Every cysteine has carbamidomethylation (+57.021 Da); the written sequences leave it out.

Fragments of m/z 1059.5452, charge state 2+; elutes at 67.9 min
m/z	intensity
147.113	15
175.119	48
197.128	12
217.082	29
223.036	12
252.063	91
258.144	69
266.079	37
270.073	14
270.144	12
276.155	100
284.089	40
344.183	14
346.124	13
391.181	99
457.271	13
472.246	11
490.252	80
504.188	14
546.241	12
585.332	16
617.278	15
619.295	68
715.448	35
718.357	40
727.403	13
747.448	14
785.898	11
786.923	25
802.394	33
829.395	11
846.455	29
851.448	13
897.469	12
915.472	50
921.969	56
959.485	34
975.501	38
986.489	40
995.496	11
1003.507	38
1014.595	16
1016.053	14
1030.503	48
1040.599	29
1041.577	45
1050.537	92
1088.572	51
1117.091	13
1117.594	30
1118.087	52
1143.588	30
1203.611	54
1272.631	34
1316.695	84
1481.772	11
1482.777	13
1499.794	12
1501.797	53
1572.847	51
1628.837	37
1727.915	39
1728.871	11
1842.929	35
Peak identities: 147.113 y1, 217.082 int(SE), 258.144 y2-H2O, 270.144 b3-H2O, 276.155 y2, 346.124 int(SEE), 391.181 y3, 490.252 y4, 546.241 b5, 617.278 b6, 619.295 y5, 718.357 y6, 786.923 y14(2+), 802.394 b8, 846.455 y7, 851.448 y15(2+), 897.469 b9-H2O, 915.472 b9, 921.969 b17(2+), 959.485 y17(2+), 975.501 y8, 986.489 b18(2+), 1030.503 b10, 1050.537 precursor-H2O(2+), 1143.588 b11, 1203.611 y10, 1272.631 b12, 1316.695 y11, 1481.772 b14-H2O, 1482.777 b14-NH3, 1499.794 b14, 1501.797 y13, 1572.847 y14, 1628.837 b15, 1727.915 b16, 1842.929 b17
Candidate: LSSEEAGKLDIEKVEVDEK (very strong)
PTMs: none
Molecular formula: C90H152N22O36
Protein match: Transaldolase (NEMVEDRAFT_v1g177058, A7RF51)
Location: 264-282
Protein's organism: Nematostella vectensis

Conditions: The sample comes from Nematostella vectensis. Digestion of the proteins employed trypsin. Instrument used: Q Exactive. Fragmentation used: HCD.